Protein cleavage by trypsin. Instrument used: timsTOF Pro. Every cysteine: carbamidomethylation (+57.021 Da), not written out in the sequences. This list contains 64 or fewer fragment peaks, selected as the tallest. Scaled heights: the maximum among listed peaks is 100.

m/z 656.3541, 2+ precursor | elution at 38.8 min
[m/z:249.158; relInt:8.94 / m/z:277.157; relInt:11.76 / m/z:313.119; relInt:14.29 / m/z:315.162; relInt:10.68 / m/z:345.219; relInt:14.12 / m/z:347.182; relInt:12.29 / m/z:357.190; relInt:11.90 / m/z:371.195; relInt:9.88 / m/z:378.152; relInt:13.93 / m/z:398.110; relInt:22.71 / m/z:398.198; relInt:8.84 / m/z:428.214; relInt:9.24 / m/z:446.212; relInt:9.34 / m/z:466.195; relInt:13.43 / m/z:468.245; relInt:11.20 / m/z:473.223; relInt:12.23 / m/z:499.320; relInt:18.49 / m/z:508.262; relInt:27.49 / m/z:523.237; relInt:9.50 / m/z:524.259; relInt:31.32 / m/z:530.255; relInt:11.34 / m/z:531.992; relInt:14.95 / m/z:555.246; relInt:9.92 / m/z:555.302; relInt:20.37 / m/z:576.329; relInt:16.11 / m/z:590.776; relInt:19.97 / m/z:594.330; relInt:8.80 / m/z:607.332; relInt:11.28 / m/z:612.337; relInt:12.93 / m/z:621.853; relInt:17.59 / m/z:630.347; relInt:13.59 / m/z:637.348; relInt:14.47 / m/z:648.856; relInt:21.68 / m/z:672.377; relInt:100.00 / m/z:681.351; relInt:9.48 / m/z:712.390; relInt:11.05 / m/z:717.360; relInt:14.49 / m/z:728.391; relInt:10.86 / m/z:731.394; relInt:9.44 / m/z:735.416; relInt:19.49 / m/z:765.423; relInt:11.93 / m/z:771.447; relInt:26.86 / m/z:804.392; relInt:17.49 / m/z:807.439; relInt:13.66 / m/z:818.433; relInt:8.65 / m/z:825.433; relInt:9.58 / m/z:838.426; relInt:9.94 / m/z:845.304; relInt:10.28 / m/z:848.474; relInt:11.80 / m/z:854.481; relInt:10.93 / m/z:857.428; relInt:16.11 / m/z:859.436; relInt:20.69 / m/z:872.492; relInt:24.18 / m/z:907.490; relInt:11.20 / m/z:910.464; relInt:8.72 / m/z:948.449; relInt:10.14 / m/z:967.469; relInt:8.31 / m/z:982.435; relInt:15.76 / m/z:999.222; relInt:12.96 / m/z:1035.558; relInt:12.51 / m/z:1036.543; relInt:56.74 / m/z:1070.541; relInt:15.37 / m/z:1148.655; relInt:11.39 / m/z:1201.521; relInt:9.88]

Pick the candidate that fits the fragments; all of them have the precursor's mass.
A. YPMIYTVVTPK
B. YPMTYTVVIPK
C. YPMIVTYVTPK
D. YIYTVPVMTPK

YIYTVPVMTPK, listed as D.

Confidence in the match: 99%
Assigned peaks:
345.22,y3
672.38,y6
771.45,y7
872.49,y8
1035.56,y9
1148.66,y10
277.16,b2
854.48,y8-H2O
818.43,b7-H2O
249.16,a2